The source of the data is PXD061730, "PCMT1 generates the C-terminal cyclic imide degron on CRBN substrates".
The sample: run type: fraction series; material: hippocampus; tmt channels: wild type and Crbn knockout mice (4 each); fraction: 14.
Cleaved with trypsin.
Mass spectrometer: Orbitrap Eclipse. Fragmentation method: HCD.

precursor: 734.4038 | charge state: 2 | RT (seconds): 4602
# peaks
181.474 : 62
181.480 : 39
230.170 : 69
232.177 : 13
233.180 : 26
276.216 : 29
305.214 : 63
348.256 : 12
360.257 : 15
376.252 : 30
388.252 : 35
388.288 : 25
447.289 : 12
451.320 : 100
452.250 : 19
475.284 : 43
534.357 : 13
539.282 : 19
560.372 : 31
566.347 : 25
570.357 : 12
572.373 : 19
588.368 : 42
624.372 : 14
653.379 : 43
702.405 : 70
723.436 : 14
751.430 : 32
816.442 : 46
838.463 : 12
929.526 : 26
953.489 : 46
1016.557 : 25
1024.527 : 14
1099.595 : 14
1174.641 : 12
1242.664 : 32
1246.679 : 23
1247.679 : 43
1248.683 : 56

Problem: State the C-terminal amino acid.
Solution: That is lysine (K).

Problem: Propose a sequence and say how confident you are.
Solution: [TMTpro]-M[Oxidation]SIYSDK[TMTpro] [high]

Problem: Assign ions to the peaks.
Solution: 451.320 is y1; 702.405 is prec-CH4SO++; 305.214 is whole tag; 953.489 is b6-CH4SO; 816.442 is y4; 653.379 is y3; 475.284 is b2-CH4SO; 588.368 is b3-CH4SO; 751.430 is b4-CH4SO; 929.526 is y5; 566.347 is y2; 1016.557 is y6; 539.282 is b2; 452.250 is b1; 624.372 is a3; 838.463 is b5-CH4SO

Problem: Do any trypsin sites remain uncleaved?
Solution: No site was missed.